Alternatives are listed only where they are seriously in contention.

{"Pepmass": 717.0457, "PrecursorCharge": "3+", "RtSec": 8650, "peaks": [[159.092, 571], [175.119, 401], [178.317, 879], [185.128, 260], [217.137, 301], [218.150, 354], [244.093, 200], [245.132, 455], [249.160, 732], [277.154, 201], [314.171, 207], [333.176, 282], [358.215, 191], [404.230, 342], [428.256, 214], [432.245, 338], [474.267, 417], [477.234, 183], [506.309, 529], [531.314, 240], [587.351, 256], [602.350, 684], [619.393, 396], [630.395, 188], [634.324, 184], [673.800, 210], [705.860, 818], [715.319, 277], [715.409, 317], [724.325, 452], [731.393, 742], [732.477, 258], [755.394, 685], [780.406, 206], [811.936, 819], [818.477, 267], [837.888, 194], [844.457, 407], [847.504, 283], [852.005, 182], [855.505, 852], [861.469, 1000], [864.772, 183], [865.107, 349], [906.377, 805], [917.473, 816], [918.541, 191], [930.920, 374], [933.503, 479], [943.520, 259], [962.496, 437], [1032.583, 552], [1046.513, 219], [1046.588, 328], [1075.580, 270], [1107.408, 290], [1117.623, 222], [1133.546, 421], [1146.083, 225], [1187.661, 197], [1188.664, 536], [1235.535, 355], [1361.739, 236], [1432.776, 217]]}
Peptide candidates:
* IAEYLGADQAALDTSLIWAK (0.99)
PTMs: none; Elemental formula: C98H153N23O31; Mass error: +2.3 ppm; Explained intensity: 17%; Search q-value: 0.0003; Precursor neutral mass: 2148.115 Da; Stretches of unproven order: I1-A2, G6-Q9, T14-S15, A19-K20
Annotated peaks: imm W = 159.092, y11 = 1188.664, y8 = 933.503, y2 = 218.150, y3 = 404.230, y9 = 1046.588, y7 = 818.477, b2 = 185.128, y10 = 1117.623, b3 = 314.171, y15++ = 780.406, y5 = 630.395, b4 = 477.234
Probably mixed in: IYPGFPHGMPTTHADTINADLLAFIR/4 at m/z 717.87, with y1 = 175.119, b2 = 277.154, y4 = 506.309, y5 = 619.393, y6 = 732.477, y7 = 847.504, y8 = 918.541, y9 = 1032.583, y12 = 1361.739, y13 = 1432.776

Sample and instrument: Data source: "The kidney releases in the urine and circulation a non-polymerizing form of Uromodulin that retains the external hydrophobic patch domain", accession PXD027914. Recorded for this sample: organism: Homo sapiens; method: Orbitrap Fusion Lumos, trypsin digest, EThcD. Proteins were digested with trypsin. Fragmentation method: HCD.